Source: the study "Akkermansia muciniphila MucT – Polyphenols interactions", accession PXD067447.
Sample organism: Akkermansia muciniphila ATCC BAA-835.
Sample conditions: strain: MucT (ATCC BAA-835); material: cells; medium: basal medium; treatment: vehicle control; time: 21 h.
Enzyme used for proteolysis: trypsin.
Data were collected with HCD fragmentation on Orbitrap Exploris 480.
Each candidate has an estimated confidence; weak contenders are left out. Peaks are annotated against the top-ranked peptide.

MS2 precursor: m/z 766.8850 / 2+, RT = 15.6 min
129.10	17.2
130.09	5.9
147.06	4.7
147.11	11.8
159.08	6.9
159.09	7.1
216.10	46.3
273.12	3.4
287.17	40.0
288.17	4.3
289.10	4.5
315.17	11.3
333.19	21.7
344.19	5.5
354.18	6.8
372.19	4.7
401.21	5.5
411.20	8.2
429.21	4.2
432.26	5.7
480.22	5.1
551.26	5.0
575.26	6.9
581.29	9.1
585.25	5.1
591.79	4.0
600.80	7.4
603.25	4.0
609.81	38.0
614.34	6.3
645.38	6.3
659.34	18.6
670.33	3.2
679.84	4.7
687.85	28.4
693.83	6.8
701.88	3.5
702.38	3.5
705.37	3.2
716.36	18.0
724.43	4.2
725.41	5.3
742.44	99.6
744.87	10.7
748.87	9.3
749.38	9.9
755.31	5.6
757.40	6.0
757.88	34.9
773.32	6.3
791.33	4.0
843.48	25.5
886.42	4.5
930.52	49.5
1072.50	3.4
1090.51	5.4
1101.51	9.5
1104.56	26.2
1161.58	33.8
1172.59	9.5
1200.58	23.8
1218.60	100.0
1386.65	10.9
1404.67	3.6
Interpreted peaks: [(147.11, "y(1) +K"), (1218.60, "y(9)"), (609.81, "y(9)²⁺"), (659.34, "y(10)²⁺ +V"), (687.85, "y(11)²⁺ +G"), (159.08, "b(2) +AS"), (216.10, "b(3) +G"), (315.17, "b(4) +V"), (1386.65, "b(12)"), (693.83, "b(12)²⁺"), (129.10, "y(1)-H2O"), (130.09, "y(1)-NH3"), (600.80, "y(9)-H2O²⁺"), (287.17, "a(4)"), (757.88, "precursor-H2O²⁺")]
Best match: ASGVM[Oxidation]KEDIYLYK, tentative; ASGVKM[Oxidation]EDIYLYK, speculative
These differ by one swap of neighbours.
Measured neutral mass: 1531.755 Da